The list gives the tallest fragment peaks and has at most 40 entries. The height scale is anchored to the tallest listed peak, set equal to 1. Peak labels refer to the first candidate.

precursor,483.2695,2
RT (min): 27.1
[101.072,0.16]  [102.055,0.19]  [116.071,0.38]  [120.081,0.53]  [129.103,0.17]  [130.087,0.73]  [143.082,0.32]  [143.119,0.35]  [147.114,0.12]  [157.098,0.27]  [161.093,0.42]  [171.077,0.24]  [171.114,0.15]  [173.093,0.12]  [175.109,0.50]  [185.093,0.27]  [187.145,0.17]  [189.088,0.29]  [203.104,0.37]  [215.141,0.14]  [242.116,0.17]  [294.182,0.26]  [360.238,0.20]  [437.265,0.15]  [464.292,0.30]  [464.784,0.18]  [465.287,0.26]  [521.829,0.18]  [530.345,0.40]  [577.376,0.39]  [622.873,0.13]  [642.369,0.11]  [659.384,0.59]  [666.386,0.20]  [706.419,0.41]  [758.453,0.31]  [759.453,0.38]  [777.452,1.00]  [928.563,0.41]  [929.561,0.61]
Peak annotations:
147.114 y1
294.182 y2
464.292 y4
577.376 y5
706.419 y6
777.452 y7
189.088 b2
129.103 y1-H2O
130.087 y1-NH3
759.453 y7-H2O
171.077 b2-H2O
242.116 b3-H2O
161.093 a2
143.119 int IG-CO
171.114 int IG
173.093 int TA
102.055 immonium E
120.081 immonium F
Candidate: STAEIGLFK, 0.99
Modified residues: none | Formula: C44H72N10O14 | Precursor error: +1.6 ppm | Share of listed intensity explained: 50% | Cleavages seen: 6 of 8 | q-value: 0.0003 | Protein match: Alanine--tRNA ligase (alaS, A0A1M6ID53) | Observed mass: 964.524 Da
Looks chimeric with: TTTTIGLVEGLGKR, charge 3, m/z 482.62; its peaks: b2 203.104, y3 360.238, y5 530.345, y6 659.384, y7 758.453, y9 928.563

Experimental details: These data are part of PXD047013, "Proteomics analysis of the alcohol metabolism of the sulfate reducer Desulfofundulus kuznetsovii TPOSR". Sample: Desulfofundulus sp. TPOSR. Recorded for this sample: strain: TPOSR (DSM 110707); genome: GCF_011393055.1; material: cells; treatment: lactate (20 mM) as electron donor; time: mid-exponential phase. Digestion enzyme: trypsin. For these measurements the instrument was Orbitrap Exploris 480 and fragmentation was done by HCD.